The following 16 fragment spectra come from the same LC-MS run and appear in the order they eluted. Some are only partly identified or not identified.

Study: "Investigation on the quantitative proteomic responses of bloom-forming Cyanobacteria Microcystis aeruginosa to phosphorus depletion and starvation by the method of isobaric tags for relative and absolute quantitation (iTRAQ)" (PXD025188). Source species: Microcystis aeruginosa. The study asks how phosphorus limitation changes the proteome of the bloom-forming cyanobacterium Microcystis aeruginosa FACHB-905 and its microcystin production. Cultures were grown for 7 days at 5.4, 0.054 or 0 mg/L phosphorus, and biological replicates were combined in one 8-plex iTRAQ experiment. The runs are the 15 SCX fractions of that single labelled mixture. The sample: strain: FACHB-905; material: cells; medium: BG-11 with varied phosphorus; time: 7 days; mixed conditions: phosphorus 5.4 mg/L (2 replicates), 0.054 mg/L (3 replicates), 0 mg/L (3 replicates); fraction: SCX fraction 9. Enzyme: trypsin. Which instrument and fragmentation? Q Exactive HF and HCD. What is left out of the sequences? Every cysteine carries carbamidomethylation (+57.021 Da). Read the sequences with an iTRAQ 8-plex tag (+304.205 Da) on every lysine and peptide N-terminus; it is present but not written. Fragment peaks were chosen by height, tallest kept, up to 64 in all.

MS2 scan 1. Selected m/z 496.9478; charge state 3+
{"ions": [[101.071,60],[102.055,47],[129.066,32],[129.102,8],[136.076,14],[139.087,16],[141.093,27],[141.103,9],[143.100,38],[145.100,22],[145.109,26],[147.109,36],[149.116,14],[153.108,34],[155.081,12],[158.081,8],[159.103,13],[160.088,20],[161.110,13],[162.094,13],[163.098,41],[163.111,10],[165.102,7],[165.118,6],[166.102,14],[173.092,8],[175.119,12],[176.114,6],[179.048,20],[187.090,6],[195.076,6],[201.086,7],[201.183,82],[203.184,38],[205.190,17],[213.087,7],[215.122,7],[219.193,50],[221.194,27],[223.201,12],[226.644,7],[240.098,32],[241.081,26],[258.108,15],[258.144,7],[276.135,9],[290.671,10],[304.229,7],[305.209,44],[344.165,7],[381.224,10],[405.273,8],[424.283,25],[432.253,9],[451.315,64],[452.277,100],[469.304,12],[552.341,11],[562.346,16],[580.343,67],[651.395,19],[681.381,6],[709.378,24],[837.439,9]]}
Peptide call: FQEQAEK selected as M+1
Confidence: 0.95
Also possible: none
Modified residues: only the fixed ones
Cleavages seen: 5 of 6
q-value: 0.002
Source protein: Trigger factor (tig, B0JL93)
Species: Microcystis aeruginosa
Neutral mass: 1487.822 Da (M+1 peak)
Peak labels: 101.07 (imm Q); 102.06 (imm E); 305.21 (whole tag); 381.22 (y4-H2O^2+); 424.28 (a1); 451.32 (y1); 452.28 (b1); 552.34 (a2); 562.35 (y2-H2O); 580.34 (b2); 651.40 (y3); 681.38 (a3); 709.38 (b3); 837.44 (b4)

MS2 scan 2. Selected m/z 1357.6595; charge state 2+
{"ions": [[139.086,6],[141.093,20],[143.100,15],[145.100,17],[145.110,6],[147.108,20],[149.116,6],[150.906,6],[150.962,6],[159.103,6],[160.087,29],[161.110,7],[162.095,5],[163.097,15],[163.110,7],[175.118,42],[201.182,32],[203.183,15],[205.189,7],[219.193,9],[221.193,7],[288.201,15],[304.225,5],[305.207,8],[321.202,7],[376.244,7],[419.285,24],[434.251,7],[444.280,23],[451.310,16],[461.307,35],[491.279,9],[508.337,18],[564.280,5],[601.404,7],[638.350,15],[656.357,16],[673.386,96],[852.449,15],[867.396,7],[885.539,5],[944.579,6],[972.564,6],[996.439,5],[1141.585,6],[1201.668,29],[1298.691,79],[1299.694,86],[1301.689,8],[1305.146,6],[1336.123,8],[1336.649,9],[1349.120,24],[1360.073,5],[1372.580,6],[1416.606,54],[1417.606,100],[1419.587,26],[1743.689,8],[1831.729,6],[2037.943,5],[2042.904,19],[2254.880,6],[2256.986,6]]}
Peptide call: RPDIVSPGGNAYGEEM(+15.99)TATCLR
Confidence: 0.85
Also possible: something unlisted (confidence 0.15)
Modified residues: oxidation on M16
Precursor error: -2.3 ppm
Cleavages seen: 7 of 21
Source protein: Allophycocyanin alpha chain (apcA, B0JRU9)
Species: Microcystis aeruginosa
Neutral mass: 2713.304 Da
Peak labels: 175.12 (y1); 288.20 (y2); 461.31 (b1); 656.36 (b3-NH3); 673.39 (b3); 885.54 (b5); 944.58 (a6); 972.56 (b6); 1349.12 (prec-NH3^2+); 1417.61 (y12)

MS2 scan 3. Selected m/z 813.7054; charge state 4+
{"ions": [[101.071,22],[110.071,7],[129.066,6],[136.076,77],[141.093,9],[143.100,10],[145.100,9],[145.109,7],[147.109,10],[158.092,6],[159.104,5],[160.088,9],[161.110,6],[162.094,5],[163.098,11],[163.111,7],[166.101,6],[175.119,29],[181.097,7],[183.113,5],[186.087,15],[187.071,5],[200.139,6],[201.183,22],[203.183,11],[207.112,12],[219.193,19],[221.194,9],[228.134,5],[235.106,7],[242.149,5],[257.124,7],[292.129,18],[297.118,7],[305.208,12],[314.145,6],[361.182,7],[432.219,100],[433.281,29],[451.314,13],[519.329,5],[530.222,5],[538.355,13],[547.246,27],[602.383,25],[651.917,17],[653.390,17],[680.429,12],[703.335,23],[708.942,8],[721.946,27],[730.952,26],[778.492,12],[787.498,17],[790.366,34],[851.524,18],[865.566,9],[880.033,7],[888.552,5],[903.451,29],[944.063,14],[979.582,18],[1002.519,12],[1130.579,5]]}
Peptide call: QKPIQVGTIQGQAYQVISGVN(+0.98)AGER selected as M+1
Confidence: 0.90
Also possible: none
Modified residues: deamidation on N21
Cleavages seen: 20 of 24
Source protein: Putative HlyD family secretion protein (MAE_40900, B0JR43)
Species: Microcystis aeruginosa
Neutral mass: 3250.792 Da (M+1 peak)
Peak labels: 101.07 (imm Q); 129.07 (internal AG); 136.08 (imm Y); 158.09 (y1-NH3); 175.12 (y1); 181.10 (y3^2+); 186.09 (internal QG); 187.07 (internal N(+0.98)A); 200.14 (internal QV-CO); 207.11 (internal AY-CO); 228.13 (internal QV); 235.11 (internal AY); 242.15 (internal IQ); 257.12 (internal GQA); 292.13 (internal YQ); 314.15 (internal QGQ); 361.18 (y3); 432.22 (y4); 530.22 (y5-NH3); 538.36 (b4^2+); 547.25 (y5); 602.38 (b5^2+); 651.92 (b6^2+); 680.43 (b7^2+); 703.34 (y7); 721.95 (b8-H2O^2+); 730.95 (b8^2+); 778.49 (b9-H2O^2+); 787.50 (b9^2+); 790.37 (y8); 851.52 (b10^2+); 865.57 (b2); 880.03 (b11^2+); 903.45 (y9); 944.06 (b12^2+); 979.58 (b13^2+); 1002.52 (y10); 1130.58 (y11)

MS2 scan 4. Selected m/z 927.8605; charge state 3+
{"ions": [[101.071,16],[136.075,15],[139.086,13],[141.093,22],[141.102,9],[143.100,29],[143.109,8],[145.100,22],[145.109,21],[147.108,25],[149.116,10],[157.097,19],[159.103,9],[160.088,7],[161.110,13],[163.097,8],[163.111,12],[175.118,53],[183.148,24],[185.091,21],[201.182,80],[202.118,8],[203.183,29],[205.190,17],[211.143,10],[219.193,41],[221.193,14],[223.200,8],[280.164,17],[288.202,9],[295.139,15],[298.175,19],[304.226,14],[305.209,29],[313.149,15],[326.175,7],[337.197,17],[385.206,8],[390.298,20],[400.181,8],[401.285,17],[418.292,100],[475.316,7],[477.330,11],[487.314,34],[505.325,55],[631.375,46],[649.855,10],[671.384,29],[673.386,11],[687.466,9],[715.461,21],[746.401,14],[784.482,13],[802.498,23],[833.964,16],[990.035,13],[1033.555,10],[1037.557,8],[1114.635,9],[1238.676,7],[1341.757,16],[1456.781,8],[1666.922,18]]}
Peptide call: LSPISPSQPIDYKDTELLR selected as M+1
Confidence: 0.99
Also possible: none
Modified residues: only the fixed ones
Cleavages seen: 12 of 18
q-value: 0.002
Source protein: Small ribosomal subunit protein bS18 (rpsR, B0JVN4)
Species: Microcystis aeruginosa
Neutral mass: 2780.560 Da (M+1 peak)
Peak labels: 101.07 (imm Q); 136.08 (imm Y); 157.10 (internal SP-CO); 175.12 (y1); 183.15 (internal PI-CO); 185.09 (internal SP); 211.14 (internal PI); 280.16 (internal SPI-H2O); 288.20 (y2); 295.14 (internal PSQ-H2O); 298.18 (internal SPI); 305.21 (whole tag); 313.15 (internal PSQ); 385.21 (internal SPIS); 390.30 (a1); 400.18 (internal SPSQ); 401.29 (y3); 418.29 (b1); 477.33 (a2); 487.31 (b2-H2O); 505.33 (b2); 631.38 (y5); 671.38 (y8^2+); 687.47 (a4); 715.46 (b4); 746.40 (y6); 784.48 (b5-H2O); 802.50 (b5); 833.96 (y11^2+); 990.04 (y14^2+); 1033.56 (y15^2+); 1114.64 (b8); 1238.68 (b17-NH3^2+); 1341.76 (y8); 1456.78 (y9); 1666.92 (y11)

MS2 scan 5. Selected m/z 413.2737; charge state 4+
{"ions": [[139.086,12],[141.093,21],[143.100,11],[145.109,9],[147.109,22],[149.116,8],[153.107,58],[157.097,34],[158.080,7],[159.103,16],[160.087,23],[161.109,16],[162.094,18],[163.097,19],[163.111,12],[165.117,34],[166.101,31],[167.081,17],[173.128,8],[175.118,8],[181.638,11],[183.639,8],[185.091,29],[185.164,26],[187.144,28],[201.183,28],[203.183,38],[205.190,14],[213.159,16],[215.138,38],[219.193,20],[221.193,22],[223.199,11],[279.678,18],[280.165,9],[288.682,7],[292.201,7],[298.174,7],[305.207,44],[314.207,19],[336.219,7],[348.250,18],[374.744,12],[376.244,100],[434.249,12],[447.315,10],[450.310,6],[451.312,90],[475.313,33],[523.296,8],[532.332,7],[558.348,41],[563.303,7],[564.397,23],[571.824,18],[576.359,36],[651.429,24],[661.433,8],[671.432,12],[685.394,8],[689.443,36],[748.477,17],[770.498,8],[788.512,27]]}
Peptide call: AVTLVIPSLK selected as M+1
Confidence: 0.99
Also possible: none
Modified residues: only the fixed ones
Cleavages seen: 9 of 9
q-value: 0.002
Source protein: Glyceraldehyde-3-phosphate dehydrogenase (MAE_34890, B0JMM6)
Species: Microcystis aeruginosa
Neutral mass: 1649.066 Da (M+1 peak)
Peak labels: 280.17 (internal IPS-H2O); 298.17 (internal IPS); 305.21 (whole tag); 314.21 (internal VTL); 348.25 (a1); 374.74 (y4^2+); 376.24 (b1); 447.32 (a2); 451.31 (y1); 475.31 (b2); 558.35 (b3-H2O); 564.40 (y2); 576.36 (b3); 651.43 (y3); 671.43 (b4-H2O); 689.44 (b4); 748.48 (y4); 770.50 (b5-H2O); 788.51 (b5)

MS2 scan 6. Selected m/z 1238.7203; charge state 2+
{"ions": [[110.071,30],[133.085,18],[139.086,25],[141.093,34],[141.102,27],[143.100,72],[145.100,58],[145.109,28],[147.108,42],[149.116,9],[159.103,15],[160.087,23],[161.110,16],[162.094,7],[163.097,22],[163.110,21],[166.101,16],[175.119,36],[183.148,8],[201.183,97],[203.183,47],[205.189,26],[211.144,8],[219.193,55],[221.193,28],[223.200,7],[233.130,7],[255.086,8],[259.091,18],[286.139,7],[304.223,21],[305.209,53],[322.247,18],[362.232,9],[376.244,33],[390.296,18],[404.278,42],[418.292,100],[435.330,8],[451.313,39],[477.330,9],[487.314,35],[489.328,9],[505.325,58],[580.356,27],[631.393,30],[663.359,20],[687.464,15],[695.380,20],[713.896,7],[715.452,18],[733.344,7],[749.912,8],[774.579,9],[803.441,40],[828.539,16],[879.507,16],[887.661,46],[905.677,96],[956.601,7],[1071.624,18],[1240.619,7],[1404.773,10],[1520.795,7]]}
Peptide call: LSPIIQN(+0.98)AFHAVAIDEK selected as M+1
Confidence: 0.75
Also possible: LSPIIQNAFHAVAIDEK selected as M+2 (confidence 0.10)
A deamidated peptide is hard to tell from a heavier isotope of the unmodified one.
Source protein: T6SS Phospholipase effector Tle1-like catalytic domain-containing protein (MAE_60080, B0JJX6)
Species: Microcystis aeruginosa
Neutral mass: 2475.426 Da (M+1 peak)
Peak labels (top candidate): 110.07 (imm H); 305.21 (whole tag); 390.30 (a1); 418.29 (b1); 451.31 (y1); 477.33 (a2); 487.31 (b2-H2O); 505.33 (b2); 580.36 (y2); 687.46 (a4); 695.38 (y3); 713.90 (b10^2+); 715.45 (b4); 828.54 (b5); 879.51 (y5); 956.60 (b6); 1071.62 (b7); 1404.77 (y10)

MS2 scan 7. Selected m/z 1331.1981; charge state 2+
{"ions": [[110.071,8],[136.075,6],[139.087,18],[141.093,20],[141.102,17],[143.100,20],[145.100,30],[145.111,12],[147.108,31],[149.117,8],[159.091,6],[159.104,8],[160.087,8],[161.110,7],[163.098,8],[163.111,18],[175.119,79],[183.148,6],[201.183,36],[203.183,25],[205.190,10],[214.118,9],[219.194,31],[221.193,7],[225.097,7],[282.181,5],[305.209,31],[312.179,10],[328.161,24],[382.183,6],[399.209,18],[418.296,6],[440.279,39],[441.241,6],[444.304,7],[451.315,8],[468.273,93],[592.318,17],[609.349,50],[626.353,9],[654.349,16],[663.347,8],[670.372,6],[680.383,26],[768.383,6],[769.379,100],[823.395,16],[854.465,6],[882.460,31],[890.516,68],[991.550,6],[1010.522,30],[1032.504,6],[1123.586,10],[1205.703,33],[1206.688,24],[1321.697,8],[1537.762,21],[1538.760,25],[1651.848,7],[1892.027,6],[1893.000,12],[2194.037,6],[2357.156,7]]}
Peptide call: YWDLQLGCDTLTPIAPISHR selected as M+1
Confidence: 0.99
Also possible: none
Modified residues: only the fixed ones
Cleavages seen: 14 of 19
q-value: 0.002
Source protein: Sulfolipid biosynthesis protein (MAE_49250, B0JW04)
Species: Microcystis aeruginosa
Neutral mass: 2660.382 Da (M+1 peak)
Peak labels: 110.07 (imm H); 136.08 (imm Y); 159.09 (imm W); 175.12 (y1); 225.10 (internal SH); 282.18 (internal PIA); 312.18 (y2); 382.18 (y3-NH3); 399.21 (y3); 440.28 (a1); 468.27 (b1); 592.32 (y5-NH3); 609.35 (y5); 626.35 (a2); 654.35 (b2); 663.35 (y6-NH3); 680.38 (y6); 769.38 (b3); 854.47 (a4); 882.46 (b4); 890.52 (y8); 991.55 (y9); 1010.52 (b5); 1205.70 (y11); 1321.70 (prec-H2O^2+); 1537.76 (y14); 1538.76 (y14 13C); 1892.03 (y17)

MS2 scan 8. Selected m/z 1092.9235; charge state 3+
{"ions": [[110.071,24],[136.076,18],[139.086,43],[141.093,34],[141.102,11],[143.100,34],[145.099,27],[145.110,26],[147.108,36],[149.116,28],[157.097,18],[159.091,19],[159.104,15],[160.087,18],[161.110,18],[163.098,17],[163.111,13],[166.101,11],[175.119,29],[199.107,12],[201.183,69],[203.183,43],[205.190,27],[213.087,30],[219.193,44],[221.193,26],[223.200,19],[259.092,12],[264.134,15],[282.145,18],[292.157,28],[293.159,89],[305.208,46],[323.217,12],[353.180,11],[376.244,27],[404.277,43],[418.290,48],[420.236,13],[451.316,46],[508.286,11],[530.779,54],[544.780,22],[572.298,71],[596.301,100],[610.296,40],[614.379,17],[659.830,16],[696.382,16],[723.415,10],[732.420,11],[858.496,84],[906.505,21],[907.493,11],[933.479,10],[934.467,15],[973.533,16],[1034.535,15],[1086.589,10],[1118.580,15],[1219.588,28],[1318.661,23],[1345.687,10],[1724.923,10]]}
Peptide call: VYEVM(+15.99)SKPCIVINPDLGVEYVAR selected as M+1
Confidence: 0.65
Also possible: VYEVM(+15.99)SKPCIVIN(+0.98)PDLGVEYVAR (confidence 0.05); something unlisted (confidence 0.30)
A deamidated peptide is hard to tell from a heavier isotope of the unmodified one.
Neutral mass: 3275.749 Da (M+1 peak)
Peak labels (top candidate): 136.08 (imm Y); 175.12 (y1); 404.28 (b1); 508.29 (y4); 696.38 (b3); 906.51 (y8); 907.49 (b10-H2O^2+); 1086.59 (prec-H2O^3+); 1118.58 (y10); 1345.69 (y12)

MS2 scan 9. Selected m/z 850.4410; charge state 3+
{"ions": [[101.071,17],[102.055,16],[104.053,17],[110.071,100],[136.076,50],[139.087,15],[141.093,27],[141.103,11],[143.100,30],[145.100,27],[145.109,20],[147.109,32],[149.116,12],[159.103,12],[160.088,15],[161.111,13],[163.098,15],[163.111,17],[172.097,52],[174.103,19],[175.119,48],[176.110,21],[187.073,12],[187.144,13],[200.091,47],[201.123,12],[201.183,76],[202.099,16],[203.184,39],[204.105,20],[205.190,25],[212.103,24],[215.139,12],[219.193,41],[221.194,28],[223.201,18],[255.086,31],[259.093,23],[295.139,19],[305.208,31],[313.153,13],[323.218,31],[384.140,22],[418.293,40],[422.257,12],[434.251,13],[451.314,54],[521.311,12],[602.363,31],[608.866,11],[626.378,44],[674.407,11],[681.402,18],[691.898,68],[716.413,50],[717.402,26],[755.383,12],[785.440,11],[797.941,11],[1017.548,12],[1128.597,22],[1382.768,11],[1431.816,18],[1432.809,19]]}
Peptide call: IGAGAFVCGEETALIHSIEGGR selected as M+1
Confidence: 0.35
Also possible: INPFNQDTKNQSYSER (confidence 0.05); something unlisted (confidence 0.60)
More than one peptide fits the precursor and some of the fragments.
Neutral mass: 2548.301 Da (M+1 peak)
Peak labels (top candidate): 102.06 (imm E); 110.07 (imm H); 175.12 (y1); 418.29 (b1); 674.41 (b5); 755.38 (y7)

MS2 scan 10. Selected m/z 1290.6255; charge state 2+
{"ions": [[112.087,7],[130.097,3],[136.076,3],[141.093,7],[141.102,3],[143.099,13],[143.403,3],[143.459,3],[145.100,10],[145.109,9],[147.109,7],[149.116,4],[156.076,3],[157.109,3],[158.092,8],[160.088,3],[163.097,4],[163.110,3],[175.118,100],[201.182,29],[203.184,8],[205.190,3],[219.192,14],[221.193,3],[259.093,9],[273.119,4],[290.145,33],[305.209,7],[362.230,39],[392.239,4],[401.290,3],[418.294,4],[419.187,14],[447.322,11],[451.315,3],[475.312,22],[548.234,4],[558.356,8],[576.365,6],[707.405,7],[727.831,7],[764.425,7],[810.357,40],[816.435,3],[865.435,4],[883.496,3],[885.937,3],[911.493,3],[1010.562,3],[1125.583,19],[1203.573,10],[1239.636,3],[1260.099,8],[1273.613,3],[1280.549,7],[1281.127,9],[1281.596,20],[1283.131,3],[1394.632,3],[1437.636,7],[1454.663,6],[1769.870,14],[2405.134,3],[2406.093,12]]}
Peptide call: GITMGFVDLMREDYVEEDR selected as M+1
Confidence: 0.99
Also possible: none
Modified residues: only the fixed ones
Cleavages seen: 13 of 18
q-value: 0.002
Source protein: Ribulose bisphosphate carboxylase large chain (cbbL, B0JVL8)
Species: Microcystis aeruginosa
Neutral mass: 2579.236 Da (M+1 peak)
Peak labels: 112.09 (imm R-NH3); 136.08 (imm Y); 157.11 (y1-H2O); 158.09 (y1-NH3); 175.12 (y1); 259.09 (internal EE); 273.12 (y2-NH3); 290.15 (y2); 362.23 (b1); 419.19 (y3); 447.32 (a2); 475.31 (b2); 548.23 (y4); 558.36 (b3-H2O); 576.37 (b3); 707.41 (b4); 727.83 (y11^2+); 764.43 (b5); 810.36 (y6); 883.50 (a6); 911.49 (b6); 1010.56 (b7); 1125.58 (b8); 1281.13 (prec-H2O^2+); 1281.60 (prec-NH3^2+); 1437.64 (y11-NH3); 1454.66 (y11); 1769.87 (b13); 2405.13 (b18)

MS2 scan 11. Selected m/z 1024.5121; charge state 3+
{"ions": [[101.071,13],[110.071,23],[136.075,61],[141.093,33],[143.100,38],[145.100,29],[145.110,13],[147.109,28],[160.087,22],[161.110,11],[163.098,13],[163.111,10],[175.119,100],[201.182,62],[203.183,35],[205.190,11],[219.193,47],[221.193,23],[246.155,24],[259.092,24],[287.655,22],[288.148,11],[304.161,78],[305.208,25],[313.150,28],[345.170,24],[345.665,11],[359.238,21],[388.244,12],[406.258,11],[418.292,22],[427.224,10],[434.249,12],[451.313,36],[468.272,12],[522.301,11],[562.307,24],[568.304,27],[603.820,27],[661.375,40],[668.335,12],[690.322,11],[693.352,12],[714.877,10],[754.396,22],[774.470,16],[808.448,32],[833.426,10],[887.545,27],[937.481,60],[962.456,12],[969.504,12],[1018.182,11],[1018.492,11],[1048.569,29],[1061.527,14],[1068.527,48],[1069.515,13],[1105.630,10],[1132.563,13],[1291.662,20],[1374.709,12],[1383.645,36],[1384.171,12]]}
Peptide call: TAESLYNELNQAGIETLLDDRDER selected as M+2
Confidence: 0.30
Also possible: TAESLYNELN(+0.98)QAGIETLLDDRDER selected as M+1 (confidence 0.20); TAESLYN(+0.98)ELNQAGIETLLDDRDER selected as M+1 (confidence 0.10); TAESLYNELNQ(+0.98)AGIETLLDDRDER selected as M+1 (confidence 0.05); something unlisted (confidence 0.35)
A deamidated peptide is hard to tell from a heavier isotope of the unmodified one.
Neutral mass: 3070.514 Da (M+2 peak)
Peak labels (top candidate): 101.07 (imm Q); 136.08 (imm Y); 175.12 (y1); 288.15 (y4^2+); 304.16 (y2); 345.67 (y5^2+); 406.26 (b1); 690.32 (y5); 969.50 (b6); 1018.18 (prec-NH3^3+); 1132.56 (y9); 1374.71 (y11)

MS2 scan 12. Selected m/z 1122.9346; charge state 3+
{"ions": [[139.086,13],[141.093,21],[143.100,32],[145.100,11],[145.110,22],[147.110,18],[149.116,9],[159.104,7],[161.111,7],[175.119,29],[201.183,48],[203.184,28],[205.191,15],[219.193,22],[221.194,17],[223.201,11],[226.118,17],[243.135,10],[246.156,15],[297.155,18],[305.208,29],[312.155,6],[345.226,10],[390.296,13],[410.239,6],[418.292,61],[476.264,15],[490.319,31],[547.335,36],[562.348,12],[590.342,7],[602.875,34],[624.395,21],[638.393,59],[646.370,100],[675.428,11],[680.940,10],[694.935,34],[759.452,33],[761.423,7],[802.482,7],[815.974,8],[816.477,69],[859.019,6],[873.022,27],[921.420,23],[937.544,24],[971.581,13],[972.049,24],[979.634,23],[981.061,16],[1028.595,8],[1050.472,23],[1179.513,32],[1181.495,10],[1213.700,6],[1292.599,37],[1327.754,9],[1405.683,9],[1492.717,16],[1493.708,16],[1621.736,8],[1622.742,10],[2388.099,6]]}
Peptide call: IEKPQAIENLESIIEECDGIMVAR selected as M+1
Confidence: 0.99
Also possible: none
Modified residues: only the fixed ones
Cleavages seen: 20 of 23
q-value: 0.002
Source protein: Pyruvate kinase (MAE_55440, B0JGV0)
Species: Microcystis aeruginosa
Neutral mass: 3365.782 Da (M+1 peak)
Peak labels: 175.12 (y1); 226.12 (internal PQ); 243.14 (internal IE); 246.16 (y2); 297.16 (internal PQA); 345.23 (y3); 390.30 (a1); 410.24 (internal PQAI); 418.29 (b1); 476.26 (y4); 490.32 (b3^2+); 547.34 (b2); 562.35 (internal EK); 602.88 (b5^2+); 638.39 (b6^2+); 646.37 (y6); 694.94 (b7^2+); 759.45 (b8^2+); 816.48 (b9^2+); 873.02 (b10^2+); 921.42 (y8); 937.54 (b11^2+); 972.05 (b12-H2O^2+); 979.63 (b3); 981.06 (b12^2+); 1028.60 (b13-H2O^2+); 1050.47 (y9); 1179.51 (y10); 1292.60 (y11); 1405.68 (y12); 1492.72 (y13); 1493.71 (y13 13C); 1621.74 (y14); 1622.74 (y14 13C)

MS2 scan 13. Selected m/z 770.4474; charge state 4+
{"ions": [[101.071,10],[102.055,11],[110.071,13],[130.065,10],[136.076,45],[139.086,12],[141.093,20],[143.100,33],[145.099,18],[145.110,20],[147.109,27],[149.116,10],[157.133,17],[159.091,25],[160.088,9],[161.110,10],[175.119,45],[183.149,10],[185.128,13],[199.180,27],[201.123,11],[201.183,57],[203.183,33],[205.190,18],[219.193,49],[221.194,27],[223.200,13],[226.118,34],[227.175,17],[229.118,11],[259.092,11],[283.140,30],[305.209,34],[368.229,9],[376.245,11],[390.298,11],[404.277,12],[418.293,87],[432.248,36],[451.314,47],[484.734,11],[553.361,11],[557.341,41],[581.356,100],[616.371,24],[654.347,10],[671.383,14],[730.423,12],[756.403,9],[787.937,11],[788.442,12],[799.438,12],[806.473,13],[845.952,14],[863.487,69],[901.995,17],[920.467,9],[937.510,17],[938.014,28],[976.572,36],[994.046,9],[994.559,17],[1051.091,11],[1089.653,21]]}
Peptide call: IYPQGILIAIDDLDKQNPSVVR selected as M+3
Confidence: 0.99
Also possible: none
Modified residues: only the fixed ones
Cleavages seen: 15 of 21
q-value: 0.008
Source protein: Orc1-like AAA ATPase domain-containing protein (MAE_46110, B0JUI5)
Species: Microcystis aeruginosa
Neutral mass: 3077.760 Da (M+3 peak)
Peak labels: 101.07 (imm Q); 136.08 (imm Y); 157.13 (internal IA-CO); 175.12 (y1); 185.13 (internal IA); 199.18 (internal IL-CO); 201.12 (internal ID-CO); 226.12 (internal PQ); 227.18 (internal IL); 229.12 (internal ID); 283.14 (internal PQG); 305.21 (whole tag); 390.30 (a1); 418.29 (b1); 553.36 (a2); 557.34 (y5); 581.36 (b2); 616.37 (y8^2+); 654.35 (y6-NH3); 671.38 (y6); 730.42 (y10^2+); 787.94 (y11^2+); 788.44 (y11^2+ 13C); 799.44 (y7); 806.47 (b4); 863.49 (b5); 902.00 (y13^2+); 937.51 (y14^2+); 938.01 (y14^2+ 13C); 976.57 (b6); 994.05 (y15^2+); 1089.65 (b7)

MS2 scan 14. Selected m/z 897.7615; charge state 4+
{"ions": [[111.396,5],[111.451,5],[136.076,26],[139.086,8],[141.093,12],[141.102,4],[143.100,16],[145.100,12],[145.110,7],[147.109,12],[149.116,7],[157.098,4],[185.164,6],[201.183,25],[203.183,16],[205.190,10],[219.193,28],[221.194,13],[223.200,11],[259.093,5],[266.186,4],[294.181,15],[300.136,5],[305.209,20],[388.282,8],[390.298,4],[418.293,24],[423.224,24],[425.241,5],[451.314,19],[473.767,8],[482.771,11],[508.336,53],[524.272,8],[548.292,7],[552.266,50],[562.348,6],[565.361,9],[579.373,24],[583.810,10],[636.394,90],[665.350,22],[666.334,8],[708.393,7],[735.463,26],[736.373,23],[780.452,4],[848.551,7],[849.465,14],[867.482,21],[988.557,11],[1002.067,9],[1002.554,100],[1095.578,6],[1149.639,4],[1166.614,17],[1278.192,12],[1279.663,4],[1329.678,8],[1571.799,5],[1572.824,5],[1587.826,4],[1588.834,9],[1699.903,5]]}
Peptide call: VADEDKEIFGKSEIEYEIQK selected as M+1
Confidence: 0.55
Also possible: FTLNIRGDVQEVKTAMAAGIEAVNK (confidence 0.15); something unlisted (confidence 0.30)
More than one peptide fits the precursor and some of the fragments.
Neutral mass: 3587.017 Da (M+1 peak)
Peak labels (top candidate): 136.08 (imm Y); 451.31 (y1); 548.29 (y6-H2O^2+); 562.35 (a3); 579.37 (y2); 1095.58 (y6-H2O)

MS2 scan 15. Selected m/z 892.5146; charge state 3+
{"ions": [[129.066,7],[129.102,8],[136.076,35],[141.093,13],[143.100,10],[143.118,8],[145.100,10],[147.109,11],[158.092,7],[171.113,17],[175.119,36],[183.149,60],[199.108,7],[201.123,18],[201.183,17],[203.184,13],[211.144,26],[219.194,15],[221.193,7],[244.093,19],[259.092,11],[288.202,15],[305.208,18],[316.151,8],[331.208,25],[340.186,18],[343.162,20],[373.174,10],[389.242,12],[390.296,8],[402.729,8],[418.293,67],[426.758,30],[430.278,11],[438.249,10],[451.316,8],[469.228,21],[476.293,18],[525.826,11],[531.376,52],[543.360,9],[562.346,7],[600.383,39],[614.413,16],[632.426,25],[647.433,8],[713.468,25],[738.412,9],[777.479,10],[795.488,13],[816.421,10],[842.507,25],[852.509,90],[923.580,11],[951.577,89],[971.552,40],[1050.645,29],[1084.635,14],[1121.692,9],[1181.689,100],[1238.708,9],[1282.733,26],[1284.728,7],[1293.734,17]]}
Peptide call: LITYGVVAGDVTPIEEIGLVGVR selected as M+1
Confidence: 0.99
Also possible: none
Modified residues: only the fixed ones
Cleavages seen: 20 of 22
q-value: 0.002
Source protein: Allophycocyanin alpha chain (apcA, B0JRU9)
Species: Microcystis aeruginosa
Neutral mass: 2674.522 Da (M+1 peak)
Peak labels: 129.07 (internal AG); 136.08 (imm Y); 143.12 (internal VA-CO); 158.09 (y1-NH3); 171.11 (internal VA); 175.12 (y1); 183.15 (internal PI-CO); 199.11 (internal TP); 201.12 (internal VT); 211.14 (internal PI); 244.09 (internal AGD); 259.09 (internal EE); 316.15 (internal DVT); 331.21 (y3); 340.19 (internal PIE); 343.16 (internal VAGD); 373.17 (internal GDVT); 390.30 (a1); 418.29 (b1); 430.28 (y4); 469.23 (internal PIEE); 531.38 (b2); 543.36 (y5); 600.38 (y6); 614.41 (b3-H2O); 632.43 (b3); 713.47 (y7); 777.48 (b4-H2O); 795.49 (b4); 842.51 (y8); 852.51 (b5); 923.58 (a6); 951.58 (b6); 971.55 (y9); 1050.65 (b7); 1084.64 (y10); 1121.69 (b8); 1181.69 (y11); 1282.73 (y12); 1293.73 (b10)

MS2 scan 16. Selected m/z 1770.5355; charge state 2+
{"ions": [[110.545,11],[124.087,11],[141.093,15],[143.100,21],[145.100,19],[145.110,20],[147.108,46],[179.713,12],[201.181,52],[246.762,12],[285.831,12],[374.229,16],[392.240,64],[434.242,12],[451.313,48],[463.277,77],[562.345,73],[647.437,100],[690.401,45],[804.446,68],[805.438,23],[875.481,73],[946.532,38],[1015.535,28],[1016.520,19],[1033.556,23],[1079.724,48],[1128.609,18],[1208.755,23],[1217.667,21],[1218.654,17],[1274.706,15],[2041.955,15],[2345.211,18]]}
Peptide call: SAVQNAASIAGMVLTTEALVVEKPVK selected as M+1
Confidence: 0.99
Also possible: none
Modified residues: only the fixed ones
Cleavages seen: 14 of 25
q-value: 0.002
Source protein: Chaperonin GroEL (groEL2, B0JMZ9)
Species: Microcystis aeruginosa
Neutral mass: 3539.056 Da (M+1 peak)
Peak labels: 392.24 (b1); 451.31 (y1); 463.28 (b2); 562.35 (b3); 647.44 (y3); 690.40 (b4); 804.45 (b5); 875.48 (b6); 946.53 (b7); 1015.54 (b8-H2O); 1016.52 (b8-NH3); 1033.56 (b8); 1079.72 (y4); 1128.61 (b9-H2O); 1208.76 (y5); 1217.67 (b10); 1274.71 (b11)